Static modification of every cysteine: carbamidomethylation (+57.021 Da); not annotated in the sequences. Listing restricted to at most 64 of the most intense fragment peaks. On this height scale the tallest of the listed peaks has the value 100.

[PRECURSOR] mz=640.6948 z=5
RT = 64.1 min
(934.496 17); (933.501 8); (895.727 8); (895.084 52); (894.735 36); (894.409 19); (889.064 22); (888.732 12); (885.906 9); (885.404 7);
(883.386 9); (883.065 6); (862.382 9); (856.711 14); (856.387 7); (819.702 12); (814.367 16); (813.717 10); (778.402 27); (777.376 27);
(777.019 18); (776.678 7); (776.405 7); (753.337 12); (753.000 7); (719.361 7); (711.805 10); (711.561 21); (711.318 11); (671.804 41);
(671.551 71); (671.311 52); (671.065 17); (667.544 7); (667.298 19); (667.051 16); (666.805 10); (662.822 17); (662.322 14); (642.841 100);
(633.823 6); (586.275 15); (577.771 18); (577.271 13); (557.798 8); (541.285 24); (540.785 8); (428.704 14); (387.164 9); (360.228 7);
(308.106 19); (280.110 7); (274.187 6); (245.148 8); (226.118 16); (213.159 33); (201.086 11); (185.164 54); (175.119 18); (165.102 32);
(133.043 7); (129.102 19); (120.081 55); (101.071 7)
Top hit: LVFCPQQAEDDKCGDIGIS(-18.01)IDHDDGTRR 0.25 or LVFCPQQAEDDKCGDIGISID(-18.01)HDDGTRR 0.10
Measured neutral mass: 3198.438 Da
Fragment matches, taking the likeliest candidate:
175.119: y1
245.148: y4²⁺
428.704: y7²⁺
577.271: y10²⁺
662.322: y12²⁺
671.311: y18³⁺
213.159: b2
360.228: b3
185.164: a2
101.071: imm Q
120.081: imm F
133.043: imm C(cam)
577.771: y10²⁺ 13C
662.822: y12²⁺ 13C

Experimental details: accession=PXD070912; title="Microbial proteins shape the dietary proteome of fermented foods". Sample details: material: tempeh; extract: SDS lysate, S-Trap tryptic peptides. For digestion, trypsin was used. Fragment spectra were generated by HCD and measured on Orbitrap Exploris 480.